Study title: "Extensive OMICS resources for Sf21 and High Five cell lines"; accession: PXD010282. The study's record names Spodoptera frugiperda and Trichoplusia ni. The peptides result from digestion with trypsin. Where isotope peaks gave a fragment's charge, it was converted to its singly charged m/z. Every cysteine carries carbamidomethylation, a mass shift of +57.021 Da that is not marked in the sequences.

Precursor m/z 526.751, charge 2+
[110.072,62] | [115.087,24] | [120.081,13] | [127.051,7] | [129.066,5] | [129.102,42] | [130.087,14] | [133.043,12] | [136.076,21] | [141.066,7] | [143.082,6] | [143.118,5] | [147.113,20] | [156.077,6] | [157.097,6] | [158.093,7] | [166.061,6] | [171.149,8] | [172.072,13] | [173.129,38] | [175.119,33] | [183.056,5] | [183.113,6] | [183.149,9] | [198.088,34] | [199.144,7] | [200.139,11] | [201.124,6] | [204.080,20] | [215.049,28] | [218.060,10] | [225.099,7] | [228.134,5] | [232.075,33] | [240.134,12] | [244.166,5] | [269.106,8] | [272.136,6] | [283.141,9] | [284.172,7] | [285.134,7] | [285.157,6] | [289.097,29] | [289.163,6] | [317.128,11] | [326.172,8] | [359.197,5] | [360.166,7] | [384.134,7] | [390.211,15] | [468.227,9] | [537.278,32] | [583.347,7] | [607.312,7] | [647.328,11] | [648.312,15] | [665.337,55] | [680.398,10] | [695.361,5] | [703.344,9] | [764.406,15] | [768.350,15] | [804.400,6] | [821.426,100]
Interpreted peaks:
120.081 → imm(F)
129.102 → internal GV-CO
133.043 → imm(C(cam))
157.097 → internal GV
158.093 → y1-NH3
175.119 → y1
200.139 → internal VQ-CO
204.080 → a2
218.060 → internal CG
228.134 → internal VQ
232.075 → b2
272.136 → y2-NH3
285.157 → internal GVQ
289.097 → b3
289.163 → y2
317.128 → internal CGV
390.211 → y3
537.278 → y4
647.328 → y5-H2O
648.312 → y5-NH3
665.337 → y5
764.406 → y6
804.400 → y7-NH3
821.426 → y7
Shortlist:
- ACGVQFTNR (99%)
Calculated monoisotopic mass: 1051.4869 Da | Intensity explained: 51% | Backbone bonds with an ion: 7 of 8 | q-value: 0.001 | Observed mass: 1051.487 Da